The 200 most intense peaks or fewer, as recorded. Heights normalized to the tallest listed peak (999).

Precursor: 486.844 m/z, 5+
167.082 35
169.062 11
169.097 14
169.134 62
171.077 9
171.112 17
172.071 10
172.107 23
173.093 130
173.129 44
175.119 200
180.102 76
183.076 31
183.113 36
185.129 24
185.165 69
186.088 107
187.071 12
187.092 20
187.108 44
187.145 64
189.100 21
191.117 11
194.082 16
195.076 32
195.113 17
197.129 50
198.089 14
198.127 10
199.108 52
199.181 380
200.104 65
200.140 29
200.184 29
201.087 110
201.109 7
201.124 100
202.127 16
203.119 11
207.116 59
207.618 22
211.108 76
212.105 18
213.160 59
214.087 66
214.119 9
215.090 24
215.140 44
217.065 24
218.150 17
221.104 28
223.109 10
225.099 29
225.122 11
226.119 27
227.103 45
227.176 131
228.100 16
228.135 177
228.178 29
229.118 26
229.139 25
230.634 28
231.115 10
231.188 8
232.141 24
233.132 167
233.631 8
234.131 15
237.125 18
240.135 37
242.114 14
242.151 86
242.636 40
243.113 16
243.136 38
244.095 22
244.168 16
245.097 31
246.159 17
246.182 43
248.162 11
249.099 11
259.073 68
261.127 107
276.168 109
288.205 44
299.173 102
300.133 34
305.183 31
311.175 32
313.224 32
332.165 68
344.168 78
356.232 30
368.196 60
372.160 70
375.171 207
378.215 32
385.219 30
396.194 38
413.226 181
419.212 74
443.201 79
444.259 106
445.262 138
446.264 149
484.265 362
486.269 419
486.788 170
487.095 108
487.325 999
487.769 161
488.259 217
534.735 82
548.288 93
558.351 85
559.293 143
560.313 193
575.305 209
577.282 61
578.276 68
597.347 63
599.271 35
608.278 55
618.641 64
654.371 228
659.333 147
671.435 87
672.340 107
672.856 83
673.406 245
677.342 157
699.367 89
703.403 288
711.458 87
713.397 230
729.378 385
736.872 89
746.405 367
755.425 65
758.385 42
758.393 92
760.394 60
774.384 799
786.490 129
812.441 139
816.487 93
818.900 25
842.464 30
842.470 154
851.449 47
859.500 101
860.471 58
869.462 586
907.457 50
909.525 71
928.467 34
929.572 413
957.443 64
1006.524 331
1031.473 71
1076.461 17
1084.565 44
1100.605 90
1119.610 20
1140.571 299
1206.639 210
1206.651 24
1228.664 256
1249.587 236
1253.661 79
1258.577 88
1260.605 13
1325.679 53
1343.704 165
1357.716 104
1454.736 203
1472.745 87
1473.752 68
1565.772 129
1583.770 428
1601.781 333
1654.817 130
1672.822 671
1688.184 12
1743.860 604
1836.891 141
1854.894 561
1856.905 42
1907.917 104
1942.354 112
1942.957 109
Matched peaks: 175.119 -> y1 +R, 276.168 -> y2 +T, 413.226 -> y3 +H, 207.116 -> y3²⁺, 484.265 -> y4 +A, 242.636 -> y4²⁺, 597.347 -> y5 +I, 654.371 -> y6 +G, 755.425 -> y7 +T, 378.215 -> y7²⁺, 812.441 -> y8 +G, 869.462 -> y9 +G, 1006.524 -> y10 +H, 1119.610 -> y11 +L, 560.313 -> y11²⁺, 1206.639 -> y12 +S, 1343.704 -> y13 +H, 1472.745 -> y14 +E, 736.872 -> y14²⁺, 1601.781 -> y15 +E, 1672.822 -> y16 +A, 1743.860 -> y17 +A, 1942.957 -> y19 +AQ, 228.135 -> b2 +VQ, 375.171 -> b3 +M[Oxidation], 559.293 -> b5 +LA, 758.393 -> b7 +QA, 233.631 -> y4-H2O²⁺, 851.449 -> y9-H2O, 1325.679 -> y13-H2O, 1454.736 -> y14-H2O, 1583.770 -> y15-H2O, 1654.817 -> y16-H2O, 1854.894 -> y18-NH3, 211.108 -> b2-NH3, 311.175 -> b3-CH4SO, 200.140 -> a2, 171.112 -> internal GI, 172.107 -> internal AQ-CO, 173.093 -> internal AE-CO, 173.129 -> internal SL-CO, 183.076 -> internal AE-H2O, 183.113 -> internal SL-H2O, 185.129 -> internal LA, 200.104 -> internal AQ, 201.087 -> internal AE, 201.124 -> internal SL, 225.099 -> internal HS, 233.132 -> internal M[Oxidation]L-CO, 242.151 -> internal GIA, 261.127 -> internal M[Oxidation]L, 332.165 -> internal M[Oxidation]LA, 202.127 -> internal SL iso1, 207.618 -> y3²⁺ iso1, 229.139 -> b2 iso1, 1473.752 -> y14 iso1
ID: VQM[Oxidation]LAQAAEEHSLHGGTGIAHTR
Confidence in the match: almost certain, 99%
PTMs: oxidation on M3
Formula: C101H164N34O34S
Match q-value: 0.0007
From protein: Glutamine--fructose-6-phosphate aminotransferase [isomerizing] (glmS, A0A7H8UBY8)
Location: 52-74
Observed mass: 2429.184 Da
Order not fixed by the main ion series: V1-Q2

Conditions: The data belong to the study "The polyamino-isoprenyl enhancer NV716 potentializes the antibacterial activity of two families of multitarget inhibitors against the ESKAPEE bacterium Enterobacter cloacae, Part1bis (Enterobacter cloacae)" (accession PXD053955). Organism: Enterobacter cloacae. Experimental condition: strain: ATCC 23355; material: cell lysate; extract: streptavidin enrichment of click-labelled proteins. Protease: trypsin. The mass spectrometer used for acquisition was Q Exactive Plus. Fragments with a clear isotope pattern were recalculated as singly charged ions.